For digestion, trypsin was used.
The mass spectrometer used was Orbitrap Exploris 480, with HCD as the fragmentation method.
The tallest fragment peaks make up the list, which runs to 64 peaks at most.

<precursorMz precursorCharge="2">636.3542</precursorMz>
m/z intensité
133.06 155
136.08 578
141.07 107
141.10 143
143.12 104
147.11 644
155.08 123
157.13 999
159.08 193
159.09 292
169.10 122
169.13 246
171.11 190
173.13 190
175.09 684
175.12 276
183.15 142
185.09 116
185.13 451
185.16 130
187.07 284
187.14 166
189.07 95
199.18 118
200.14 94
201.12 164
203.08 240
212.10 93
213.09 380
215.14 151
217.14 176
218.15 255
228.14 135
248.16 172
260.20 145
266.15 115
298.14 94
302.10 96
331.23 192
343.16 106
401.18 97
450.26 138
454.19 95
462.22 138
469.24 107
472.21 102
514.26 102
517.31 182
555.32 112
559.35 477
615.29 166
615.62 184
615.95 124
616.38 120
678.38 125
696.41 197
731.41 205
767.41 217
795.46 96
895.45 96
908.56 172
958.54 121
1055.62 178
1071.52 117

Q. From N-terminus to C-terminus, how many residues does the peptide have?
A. Number of residues: 11.

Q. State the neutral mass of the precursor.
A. The neutral mass is 1270.694 Da, from (m/z − 1.00728) × 2.

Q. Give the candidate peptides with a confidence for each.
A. ALENLDVWLAK
Assignment confidence: very high

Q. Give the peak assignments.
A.
a2	157.13
y1	147.11
b2	185.13
Imm-W	159.09
y2	218.15
y6	731.41
y3	331.23
y4	517.31
y2-17	201.12
y8	958.54
y5	616.38
int. NLD	343.16
int. LDVW	514.26
int. DVW	401.18
y2-18	200.14

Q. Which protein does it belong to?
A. 4Fe-4S ferredoxin, iron-sulfur binding protein (Rmet_1207, Q1LP33), residues 59 to 69.

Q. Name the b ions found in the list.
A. b2.

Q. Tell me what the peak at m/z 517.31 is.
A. m/z 517.31 = y4; the last 4 residues (WLAK), charge 1+.